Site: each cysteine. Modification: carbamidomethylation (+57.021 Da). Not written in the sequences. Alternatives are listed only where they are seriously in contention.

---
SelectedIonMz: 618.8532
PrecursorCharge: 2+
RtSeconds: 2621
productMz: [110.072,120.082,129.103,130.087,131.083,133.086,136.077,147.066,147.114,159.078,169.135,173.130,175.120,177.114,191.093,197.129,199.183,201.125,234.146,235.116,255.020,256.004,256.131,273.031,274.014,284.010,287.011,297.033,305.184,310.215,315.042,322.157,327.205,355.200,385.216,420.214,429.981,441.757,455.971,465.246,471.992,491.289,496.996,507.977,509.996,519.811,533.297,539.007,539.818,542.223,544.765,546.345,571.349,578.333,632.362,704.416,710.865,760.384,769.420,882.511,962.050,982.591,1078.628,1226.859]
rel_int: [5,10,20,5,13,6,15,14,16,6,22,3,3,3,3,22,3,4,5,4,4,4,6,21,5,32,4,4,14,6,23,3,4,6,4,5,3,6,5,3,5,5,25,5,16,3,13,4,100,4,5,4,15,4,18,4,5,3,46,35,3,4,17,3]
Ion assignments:
m/z 110.072: Imm-H
m/z 129.103: y1-H2O
m/z 130.087: y1-NH3
m/z 131.083: a2
m/z 147.114: y1
m/z 159.078: b2
m/z 169.135: internal PV-CO
m/z 197.129: internal PV
m/z 234.146: y2
m/z 256.131: b3
m/z 305.184: y3
m/z 310.215: internal PVI
m/z 327.205: a4
m/z 355.200: b4
m/z 385.216: y7++
m/z 420.214: y4
m/z 441.757: y8++
m/z 465.246: internal HVLD
m/z 491.289: y9++
m/z 533.297: y5
m/z 539.818: y10++
m/z 546.345: internal PVIHV
m/z 632.362: y6
m/z 704.416: b7
m/z 769.420: y7
m/z 882.511: y8
m/z 1078.628: y10
Best match: SAPVIHVLDASK, 99%
Mods: none
Monoisotopic mass: 1235.6874 Da
Precursor error: +3.6 ppm
Matched intensity: 59%
Backbone bonds with an ion: 10 of 11
Protein match: Methionine synthase (MTR, Q99707)
Residues: 877-888
Taxon: Homo sapiens
Observed mass: 1235.692 Da
Residues the ladder does not order: S1-A2

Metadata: The analysed material came from Homo sapiens. Frag. method: HCD.